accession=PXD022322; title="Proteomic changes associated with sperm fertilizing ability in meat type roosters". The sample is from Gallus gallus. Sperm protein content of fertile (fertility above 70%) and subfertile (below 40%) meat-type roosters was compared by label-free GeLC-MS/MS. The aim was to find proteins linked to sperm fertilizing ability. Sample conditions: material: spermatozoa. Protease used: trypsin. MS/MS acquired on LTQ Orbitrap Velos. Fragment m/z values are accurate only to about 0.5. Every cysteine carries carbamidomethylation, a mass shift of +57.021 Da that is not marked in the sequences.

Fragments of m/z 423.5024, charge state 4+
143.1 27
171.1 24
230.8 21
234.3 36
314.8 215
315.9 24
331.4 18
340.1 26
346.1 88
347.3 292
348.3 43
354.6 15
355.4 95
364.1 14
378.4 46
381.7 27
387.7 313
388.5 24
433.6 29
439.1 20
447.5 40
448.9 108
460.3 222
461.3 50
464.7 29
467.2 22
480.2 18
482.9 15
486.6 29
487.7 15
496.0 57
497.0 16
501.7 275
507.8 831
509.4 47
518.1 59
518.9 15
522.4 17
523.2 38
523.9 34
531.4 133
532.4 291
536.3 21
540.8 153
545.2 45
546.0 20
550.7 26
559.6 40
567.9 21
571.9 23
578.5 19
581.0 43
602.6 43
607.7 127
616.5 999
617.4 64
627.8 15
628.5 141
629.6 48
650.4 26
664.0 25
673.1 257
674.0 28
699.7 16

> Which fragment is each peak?
| m/z | ion |
|---|---|
| 234.3 | y2 |
| 347.3 | y3 |
| 460.3 | y4 |
| 531.4 | y5 |
| 628.5 | y6 |
| 314.8 | y6^2 |
| 507.8 | y14^3 |
| 540.8 | y15^3 |
| 171.1 | b2 |
| 536.3 | b5 |
| 650.4 | b6 |
| 532.4 | b10^2 |
| 355.4 | b10^3 |
| 581.0 | b11^2 |
| 387.7 | b11^3 |
| 616.5 | b12^2 |
| 673.1 | b13^2 |
| 607.7 | b12-H2O^2 |
| 143.1 | a2 |
| 461.3 | y4 iso1 |
| 629.6 | y6 iso1 |

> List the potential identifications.
1. AVEHVNKTIAPALISK [0.99]